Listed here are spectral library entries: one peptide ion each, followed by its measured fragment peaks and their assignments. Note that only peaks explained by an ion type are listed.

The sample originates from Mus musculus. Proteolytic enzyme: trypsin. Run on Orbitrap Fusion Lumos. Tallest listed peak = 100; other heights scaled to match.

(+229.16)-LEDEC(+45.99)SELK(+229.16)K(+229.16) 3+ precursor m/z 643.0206
(230.170, 100)(tag ion) (315.259, 16)(a1) (343.254, 26)(b1) (376.276, 38)(y1) (423.813, 41)(y3(2+)) (472.297, 21)(b2) (488.334, 9)(y4(2+)) (531.850, 11)(y5(2+)) (587.324, 64)(b3) (606.348, 28)(y6(2+))
(637.018, 26)(p-18(3+)) (670.870, 59)(y7(2+)) (716.367, 23)(b4) (728.383, 35)(y8(2+)) (733.533, 13)(y2) (776.394, 21)(b9(2+)) (783.899, 8)(y9-18(2+)) (792.904, 55)(y9(2+)) (846.617, 10)(y3) (865.363, 9)(b5)
(952.395, 8)(b6) (1081.437, 25)(b7) (1194.522, 10)(b8)
Chance of being right: 99%